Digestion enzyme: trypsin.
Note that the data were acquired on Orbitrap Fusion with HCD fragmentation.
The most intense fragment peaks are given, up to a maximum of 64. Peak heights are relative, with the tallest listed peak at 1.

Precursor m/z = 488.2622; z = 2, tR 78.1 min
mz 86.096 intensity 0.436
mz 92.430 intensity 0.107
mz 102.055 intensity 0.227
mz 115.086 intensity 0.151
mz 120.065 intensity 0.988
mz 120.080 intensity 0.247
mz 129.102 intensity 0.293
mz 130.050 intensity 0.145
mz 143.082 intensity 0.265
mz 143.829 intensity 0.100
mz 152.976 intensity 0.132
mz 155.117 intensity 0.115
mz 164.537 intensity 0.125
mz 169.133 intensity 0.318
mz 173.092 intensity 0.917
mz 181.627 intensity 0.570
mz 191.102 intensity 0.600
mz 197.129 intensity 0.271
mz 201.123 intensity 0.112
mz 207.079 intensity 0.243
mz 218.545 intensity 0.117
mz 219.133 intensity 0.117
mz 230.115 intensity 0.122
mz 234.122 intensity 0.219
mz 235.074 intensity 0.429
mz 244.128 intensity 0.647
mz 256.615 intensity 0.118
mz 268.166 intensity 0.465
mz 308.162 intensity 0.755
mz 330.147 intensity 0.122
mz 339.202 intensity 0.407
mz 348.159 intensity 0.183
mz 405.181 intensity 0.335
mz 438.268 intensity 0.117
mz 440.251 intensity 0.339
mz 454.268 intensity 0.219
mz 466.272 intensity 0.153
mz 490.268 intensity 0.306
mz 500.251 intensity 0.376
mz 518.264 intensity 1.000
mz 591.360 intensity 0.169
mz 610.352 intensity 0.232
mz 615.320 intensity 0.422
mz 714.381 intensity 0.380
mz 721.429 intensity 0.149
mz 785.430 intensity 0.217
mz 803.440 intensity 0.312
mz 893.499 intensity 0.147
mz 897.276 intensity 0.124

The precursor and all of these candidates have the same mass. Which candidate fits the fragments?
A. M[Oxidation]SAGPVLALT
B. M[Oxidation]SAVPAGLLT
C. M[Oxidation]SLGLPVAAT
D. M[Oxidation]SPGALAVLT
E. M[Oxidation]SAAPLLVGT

C (M[Oxidation]SLGLPVAAT). Totals of matched b and y ions: 2 for A, 3 for B, 9 for C, 2 for D and 2 for E.

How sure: very strong
Labelled peaks: 518.26 b5, 120.07 y1, 173.09 y2-H2O, 244.13 y3-H2O, 191.10 y2, 268.17 int GLP, 86.10 L/I immonium, 235.07 b2, 615.32 b6, 339.20 int PVAA, 714.38 b7, 500.25 b5-H2O, 440.25 y5-H2O, 405.18 b4, 169.13 int PV-CO, 490.27 a5, 197.13 int PV, 143.08 int AA, 207.08 a2, 610.35 y7-H2O, 102.06 y1-H2O, 454.27 b5-CH4SO, 785.43 b8, 348.16 b3, 115.09 int AA-CO, 721.43 b8-CH4SO, 330.15 b3-H2O, 201.12 int SL